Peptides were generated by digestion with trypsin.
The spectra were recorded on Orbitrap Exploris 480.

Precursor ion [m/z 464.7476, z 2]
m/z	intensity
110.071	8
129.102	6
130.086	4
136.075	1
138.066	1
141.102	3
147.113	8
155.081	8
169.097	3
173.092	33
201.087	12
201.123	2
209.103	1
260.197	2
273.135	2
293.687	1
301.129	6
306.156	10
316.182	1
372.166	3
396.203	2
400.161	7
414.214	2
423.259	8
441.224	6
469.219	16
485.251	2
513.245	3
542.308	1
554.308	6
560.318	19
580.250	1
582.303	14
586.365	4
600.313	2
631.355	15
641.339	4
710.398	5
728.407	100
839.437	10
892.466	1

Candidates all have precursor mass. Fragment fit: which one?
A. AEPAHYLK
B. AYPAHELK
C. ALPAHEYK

A, i.e. AEPAHYLK. Ion types: b and y; matched: 8 for A, 2 for B and 1 for C.

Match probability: 99%
Annotation: 110.071 [immonium H], 129.102 [y1-H2O], 130.086 [y1-NH3], 136.075 [immonium Y], 141.102 [PA-CO internal], 147.113 [y1], 169.097 [PA internal], 173.092 [a2], 201.087 [b2], 209.103 [AH internal], 260.197 [y2], 273.135 [HY-CO internal], 301.129 [HY internal], 306.156 [PAH internal], 316.182 [y5(2+)], 372.166 [AHY internal], 414.214 [HYL internal], 423.259 [y3], 469.219 [PAHY internal], 485.251 [AHYL internal], 542.308 [y4-H2O], 560.318 [y4], 582.303 [PAHYL internal], 631.355 [y5], 728.407 [y6], 839.437 [y7-H2O]